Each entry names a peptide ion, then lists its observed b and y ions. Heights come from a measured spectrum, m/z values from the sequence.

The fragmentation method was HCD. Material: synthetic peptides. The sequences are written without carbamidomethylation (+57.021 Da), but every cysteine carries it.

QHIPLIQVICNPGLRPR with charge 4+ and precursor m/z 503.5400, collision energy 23
175.119	2	y1
266.125	2	b2
295.176	2	b5^2
351.719	7	b6^2
361.534	10	y9^3
379.209	13	b3
405.241	7	y7^2
415.748	16	b7^2
437.243	3	y11^3
465.282	6	b8^2
474.938	2	y12^3
476.262	3	b4
485.256	51	y8^2
541.798	86	y9^2
589.346	54	b5
591.332	100	y10^2
655.362	62	y11^2
702.430	19	b6
830.488	12	b7
929.557	2	b8

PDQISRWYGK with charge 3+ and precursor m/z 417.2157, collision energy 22
147.113	5	y1
204.134	4	y2
213.087	10	b2
341.146	5	b3
349.185	2	b6^2
355.193	1	y5^2
367.198	2	y3
398.709	7	y6^2
442.225	2	b7^2
454.230	1	b4
455.251	10	y7^2
519.280	32	y8^2
523.756	2	b8^2
552.267	6	b9^2
553.277	3	y4
576.793	100	y9^2
697.363	1	b6
709.378	1	y5
796.410	3	y6
883.442	1	b7
909.494	3	y7

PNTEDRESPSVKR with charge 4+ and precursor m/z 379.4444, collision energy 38
175.119	100	y1
201.645	4	y3^2
212.103	17	b2
293.687	25	y5^2
303.214	70	y2
313.151	6	b3
320.186	3	y8^3
337.203	4	y6^2
402.282	45	y3
421.686	8	b7^2
465.202	9	b8^2
479.775	24	y8^2
489.314	82	y4
537.289	40	y9^2
586.367	52	y5
601.810	35	y10^2
652.334	24	y11^2
673.399	14	y6
802.442	8	y7

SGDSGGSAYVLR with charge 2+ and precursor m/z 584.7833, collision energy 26
145.061	24	b2
175.119	12	y1
260.088	59	b3
288.203	27	y2
347.120	25	b4
387.271	20	y3
404.141	13	b5
455.243	3	y9^2
461.163	4	b6
512.757	7	y10^2
541.267	2	y11^2
548.195	4	b7
550.335	39	y4
619.232	2	b8
621.372	43	y5
708.404	38	y6
765.425	63	y7
782.295	2	b9
822.447	100	y8
909.479	61	y9
1024.506	15	y10

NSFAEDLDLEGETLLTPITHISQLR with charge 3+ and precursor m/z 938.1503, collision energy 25
175.119	5	y1
202.082	50	b2
288.203	2	y2
349.151	100	b3
377.222	1	y6^2
416.262	1	y3
420.188	46	b4
427.746	2	y7^2
503.294	8	y4
532.814	27	y9^2
549.230	19	b5
583.338	21	y10^2
616.378	3	y5
639.880	7	y11^2
664.257	17	b6
696.422	5	y12^2
746.946	10	y13^2
753.437	5	y6
777.341	9	b7
811.467	6	y14^2
839.978	50	y15^2
854.484	7	y7
892.368	11	b8
904.499	43	y16^2
961.041	37	y17^2
1005.452	5	b9
1018.555	66	y18^2
1064.621	43	y9
1075.097	36	y19^2
1132.610	65	y20^2
1134.495	5	b10
1165.669	22	y10
1197.132	68	y21^2
1232.650	85	y22^2
1278.753	9	y11
1306.184	23	y23^2
1320.559	1	b12
1349.700	1	y24^2
1391.837	3	y12
1421.607	1	b13
1492.885	3	y13
1678.949	2	y15

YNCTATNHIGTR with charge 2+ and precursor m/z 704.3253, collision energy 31
175.119	16	y1
276.167	8	y2
278.114	62	b2
333.188	72	y3
349.191	2	y6^2
399.714	5	y7^2
435.233	7	y8^2
438.144	22	b3
446.272	38	y4
485.757	9	y9^2
539.192	2	b4
565.772	55	y10^2
583.331	37	y5
610.229	3	b5
622.794	39	y11^2
697.374	42	y6
798.422	82	y7
869.459	100	y8
962.378	10	b8
970.506	99	y9
1075.463	6	b9
1130.537	73	y10
1132.484	2	b10
1244.580	11	y11

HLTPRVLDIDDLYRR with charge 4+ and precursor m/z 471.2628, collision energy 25
175.119	5	y1
247.645	1	y3^2
251.150	29	b2
303.180	5	b5^2
304.187	92	y4^2
352.198	3	b3
352.714	1	b6^2
361.701	70	y5^2
419.214	1	y6^2
466.769	57	b8^2
475.756	35	y7^2
494.283	2	y3
510.951	9	y12^3
523.311	4	b9^2
533.270	7	y8^2
544.634	100	y13^3
569.977	7	b14^3
580.825	40	b10^2
582.328	96	y14^3
589.812	7	y9^2
638.338	52	b11^2
639.346	11	y10^2